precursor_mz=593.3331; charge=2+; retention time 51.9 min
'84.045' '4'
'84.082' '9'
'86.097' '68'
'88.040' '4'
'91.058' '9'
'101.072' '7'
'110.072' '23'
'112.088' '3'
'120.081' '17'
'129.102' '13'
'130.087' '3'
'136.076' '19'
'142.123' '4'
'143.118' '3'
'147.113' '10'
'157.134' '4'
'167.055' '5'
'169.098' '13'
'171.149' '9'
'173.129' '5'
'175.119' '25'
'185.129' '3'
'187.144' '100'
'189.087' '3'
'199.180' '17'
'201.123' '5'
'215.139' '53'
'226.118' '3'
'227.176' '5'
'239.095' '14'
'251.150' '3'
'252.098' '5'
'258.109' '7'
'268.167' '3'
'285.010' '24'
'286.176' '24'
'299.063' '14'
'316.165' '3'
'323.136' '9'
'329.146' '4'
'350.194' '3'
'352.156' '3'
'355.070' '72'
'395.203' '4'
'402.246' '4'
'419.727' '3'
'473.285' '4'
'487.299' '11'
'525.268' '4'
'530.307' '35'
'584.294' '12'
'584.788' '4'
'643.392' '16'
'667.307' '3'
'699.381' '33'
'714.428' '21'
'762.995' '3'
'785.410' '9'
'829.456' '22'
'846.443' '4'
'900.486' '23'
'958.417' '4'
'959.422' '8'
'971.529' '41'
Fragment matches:
y_1	175.119
y_4	402.246
y_5	473.285
y_6	530.307
y_7	643.392
y_8	714.428
y_9	829.456
y_10	900.486
y_11	971.529
b_2	215.139
b_3	286.176
b_3-H2O	268.167
b_6-H2O	525.268
a_2	187.144
int. LA-CO	157.134
int. LA	185.129
int. AAD	258.109
int. AADA	329.146
immonium L/I	86.097
immonium D	88.040
immonium R-NH3	112.088
Assignment: TLAADAIGAGGIR, 99%
PTMs: none
Calculated mass: 1184.6513 Da
Mass error: +0.3 ppm
Explained intensity: 52%
Cleavages seen: 9 of 12
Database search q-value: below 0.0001
From protein: Heat shock protein Hsp15 (Pden_1827, A1B330)
Observed mass: 1184.652 Da
Order not fixed by the main ion series: T1-L2, G10-I12

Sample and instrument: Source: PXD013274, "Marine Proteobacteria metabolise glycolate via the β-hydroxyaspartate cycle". Organism of origin: Paracoccus denitrificans PD1222. The sample: strain: PD1222; material: cells; time: mid-exponential phase; extract: SDS lysate, tryptic peptides (SP3). Protein cleavage by trypsin. Instrument used: Q Exactive.